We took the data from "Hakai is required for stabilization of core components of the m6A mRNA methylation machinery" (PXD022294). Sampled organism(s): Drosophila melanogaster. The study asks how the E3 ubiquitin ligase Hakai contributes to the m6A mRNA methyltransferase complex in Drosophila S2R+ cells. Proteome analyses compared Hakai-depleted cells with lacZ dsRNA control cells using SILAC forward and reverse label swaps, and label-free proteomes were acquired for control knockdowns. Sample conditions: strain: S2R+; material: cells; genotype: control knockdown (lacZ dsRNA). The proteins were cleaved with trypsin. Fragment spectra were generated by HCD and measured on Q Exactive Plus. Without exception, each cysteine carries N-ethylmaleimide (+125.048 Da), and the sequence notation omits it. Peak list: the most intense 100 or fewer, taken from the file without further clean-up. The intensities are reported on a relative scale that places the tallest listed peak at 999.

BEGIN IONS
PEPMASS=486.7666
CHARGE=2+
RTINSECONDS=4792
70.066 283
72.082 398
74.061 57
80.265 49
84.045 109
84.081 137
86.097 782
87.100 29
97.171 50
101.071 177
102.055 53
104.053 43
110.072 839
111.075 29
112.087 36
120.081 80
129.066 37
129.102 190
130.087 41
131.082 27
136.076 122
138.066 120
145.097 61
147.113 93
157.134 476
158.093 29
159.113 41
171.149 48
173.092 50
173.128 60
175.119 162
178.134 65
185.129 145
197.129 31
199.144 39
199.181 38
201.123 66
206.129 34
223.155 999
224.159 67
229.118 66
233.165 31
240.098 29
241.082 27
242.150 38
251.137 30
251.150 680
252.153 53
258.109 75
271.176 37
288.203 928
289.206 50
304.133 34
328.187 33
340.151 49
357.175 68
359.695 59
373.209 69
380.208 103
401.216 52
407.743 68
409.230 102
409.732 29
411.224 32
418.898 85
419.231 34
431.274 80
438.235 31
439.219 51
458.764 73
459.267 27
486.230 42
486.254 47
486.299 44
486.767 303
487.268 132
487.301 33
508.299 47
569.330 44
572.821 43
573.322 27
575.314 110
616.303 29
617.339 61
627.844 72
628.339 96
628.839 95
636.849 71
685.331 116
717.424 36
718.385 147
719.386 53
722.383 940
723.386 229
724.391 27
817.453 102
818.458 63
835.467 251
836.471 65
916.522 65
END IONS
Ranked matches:
1) HIFATDLR (0.99)
Theoretical neutral mass: 971.5189 Da
Bond coverage: 5 of 7
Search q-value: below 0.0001
Protein: Transcription-associated protein 1 (Nipped-A, Q8I8U7)
Protein positions: 331-338
Protein's organism: Drosophila melanogaster
Neutral mass: 971.519 Da
Order not shown by the fragments: A4-D6
Marked peaks: a2 at 223.16; y6 at 722.38; y2 at 288.20; immonium H at 110.07; immonium L/I at 86.10; b2 at 251.15; p++ at 486.77; y7 at 835.47; y6 isotope at 723.39; y1 at 175.12; p++ isotope at 487.27; b6 at 685.33; y5 at 575.31; b3-H2O at 380.21; y7-H2O++ at 409.23; y7-H2O at 817.45; immonium F at 120.08; a2 isotope at 224.16; int. DL-CO at 201.12; int. DL at 229.12; y7 isotope at 836.47; y7-H2O isotope at 818.46; int. AT-CO at 145.10; immonium T at 74.06; b2 isotope at 252.15; int. AT at 173.09; y2 isotope at 289.21; y2-NH3 at 271.18; immonium R-NH3 at 112.09; y1-NH3 at 158.09; immonium H isotope at 111.08; y7-H2O++ isotope at 409.73; immonium L/I isotope at 87.10; y6 2nd isotope at 724.39
Probable second peptide in the scan: ALQEVVVTADQRK (3+, m/z 486.28): y1 at 147.11; b2 at 185.13; y3 at 431.27; y5 at 617.34; y6 at 718.39; y8 at 916.52